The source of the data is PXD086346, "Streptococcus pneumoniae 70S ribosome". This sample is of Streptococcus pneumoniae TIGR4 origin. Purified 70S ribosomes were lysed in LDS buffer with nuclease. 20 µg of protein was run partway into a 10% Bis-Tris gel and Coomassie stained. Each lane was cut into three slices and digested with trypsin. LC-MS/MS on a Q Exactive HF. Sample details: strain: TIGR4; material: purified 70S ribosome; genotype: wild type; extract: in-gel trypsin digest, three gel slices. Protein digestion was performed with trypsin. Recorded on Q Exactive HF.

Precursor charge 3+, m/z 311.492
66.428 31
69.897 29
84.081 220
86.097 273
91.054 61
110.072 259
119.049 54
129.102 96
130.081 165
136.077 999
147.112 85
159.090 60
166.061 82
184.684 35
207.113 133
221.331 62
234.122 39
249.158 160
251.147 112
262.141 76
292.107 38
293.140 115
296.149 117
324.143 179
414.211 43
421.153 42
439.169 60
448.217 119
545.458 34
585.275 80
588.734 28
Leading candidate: AYIHWDK - 98%
Modified residues: none
Elemental formula: C45H61N11O11
Explained intensity: 79%
Cleavages seen: 4 of 6
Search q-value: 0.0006
Organism: Streptococcus pneumoniae
Stretches of unproven order: A1-I3
Assignments: 147.112 [y1]; 262.141 [y2]; 448.217 [y3]; 585.275 [y4]; 293.140 [y4^2]; 129.102 [y1-H2O]; 234.122 [b4-H2O^2]; 207.113 [a2]; 251.147 [int(IH)]; 296.149 [int(HW-CO)]; 324.143 [int(HW)]; 414.211 [int(YIH)]; 439.169 [int(HWD)]; 84.081 [immonium K-NH3]; 86.097 [immonium L/I]; 110.072 [immonium H]; 136.077 [immonium Y]; 159.090 [immonium W]